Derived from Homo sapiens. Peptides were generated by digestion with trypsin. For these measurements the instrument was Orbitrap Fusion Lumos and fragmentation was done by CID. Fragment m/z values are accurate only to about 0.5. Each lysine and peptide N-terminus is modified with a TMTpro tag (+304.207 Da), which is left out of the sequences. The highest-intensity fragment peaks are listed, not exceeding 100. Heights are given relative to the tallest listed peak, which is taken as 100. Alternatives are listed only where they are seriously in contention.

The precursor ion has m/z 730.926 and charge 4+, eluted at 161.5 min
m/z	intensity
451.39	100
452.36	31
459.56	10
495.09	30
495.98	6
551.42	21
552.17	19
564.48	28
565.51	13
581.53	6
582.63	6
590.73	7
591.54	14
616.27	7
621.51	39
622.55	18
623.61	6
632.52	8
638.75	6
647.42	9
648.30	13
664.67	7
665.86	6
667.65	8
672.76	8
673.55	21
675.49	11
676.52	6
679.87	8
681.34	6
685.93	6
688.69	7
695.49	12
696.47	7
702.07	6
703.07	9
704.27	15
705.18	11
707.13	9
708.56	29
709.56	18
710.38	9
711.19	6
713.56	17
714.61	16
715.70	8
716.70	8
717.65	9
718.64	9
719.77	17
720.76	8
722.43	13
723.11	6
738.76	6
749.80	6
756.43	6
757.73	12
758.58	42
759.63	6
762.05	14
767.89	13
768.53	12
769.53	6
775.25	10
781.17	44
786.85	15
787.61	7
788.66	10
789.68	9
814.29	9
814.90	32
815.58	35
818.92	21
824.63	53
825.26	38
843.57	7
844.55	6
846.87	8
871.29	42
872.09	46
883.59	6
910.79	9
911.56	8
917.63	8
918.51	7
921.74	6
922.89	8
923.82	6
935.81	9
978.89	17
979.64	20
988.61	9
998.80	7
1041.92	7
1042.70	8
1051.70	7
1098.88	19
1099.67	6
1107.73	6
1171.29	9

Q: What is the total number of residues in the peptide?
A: It contains 22 residues.

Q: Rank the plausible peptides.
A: EQLLEALQDLGLLQSGSISGLK [confident]

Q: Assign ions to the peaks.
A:
- 451.39: y1
- 452.36: y1 iso1
- 564.48: y2
- 565.51: y2 iso1
- 621.51: y3
- 622.55: y3 iso1
- 647.42: a3 or y10++
- 675.49: b3
- 676.52: b3 iso1
- 704.27: y11++
- 708.56: y4
- 788.66: b4
- 814.90: b12++
- 846.87: y14++
- 871.29: b13++
- 910.79: y15++
- 917.63: b5
- 978.89: b15++
- 988.61: b6